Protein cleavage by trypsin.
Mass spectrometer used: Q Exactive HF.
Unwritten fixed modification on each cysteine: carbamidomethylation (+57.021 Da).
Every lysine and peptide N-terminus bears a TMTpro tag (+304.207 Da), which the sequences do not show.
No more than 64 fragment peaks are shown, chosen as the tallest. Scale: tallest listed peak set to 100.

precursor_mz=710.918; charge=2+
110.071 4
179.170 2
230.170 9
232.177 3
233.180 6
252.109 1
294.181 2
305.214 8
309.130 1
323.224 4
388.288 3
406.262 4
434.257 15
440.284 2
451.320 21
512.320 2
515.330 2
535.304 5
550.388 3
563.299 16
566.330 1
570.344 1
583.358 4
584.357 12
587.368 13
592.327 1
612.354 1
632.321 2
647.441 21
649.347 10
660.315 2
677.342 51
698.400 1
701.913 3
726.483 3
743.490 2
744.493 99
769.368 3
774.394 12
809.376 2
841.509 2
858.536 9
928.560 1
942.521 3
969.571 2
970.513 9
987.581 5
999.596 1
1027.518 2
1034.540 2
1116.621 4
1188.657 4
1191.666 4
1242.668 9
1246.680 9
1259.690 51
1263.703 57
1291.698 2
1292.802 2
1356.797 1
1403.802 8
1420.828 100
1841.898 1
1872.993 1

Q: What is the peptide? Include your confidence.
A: EENPPVK
How sure: 0.99

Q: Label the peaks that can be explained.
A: 294.181 = int PPV, 305.214 = tag ion, 406.262 = a1, 434.257 = b1, 451.320 = y1, 535.304 = a2, 550.388 = y2, 563.299 = b2, 647.441 = y3, 649.347 = a3, 660.315 = b3-17, 677.342 = b3, 701.913 = p-18^2, 726.483 = y4-18, 744.493 = y4, 774.394 = b4, 841.509 = y5-17, 858.536 = y5, 942.521 = a6, 969.571 = y6-18, 970.513 = b6, 987.581 = y6, 1420.828 = p

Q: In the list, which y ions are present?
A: y1, y2, y3, y4, y5 and y6.

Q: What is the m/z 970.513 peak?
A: Ion b6 is the peak at m/z 970.513: the first 6 residues (EENPPV), charge 1+.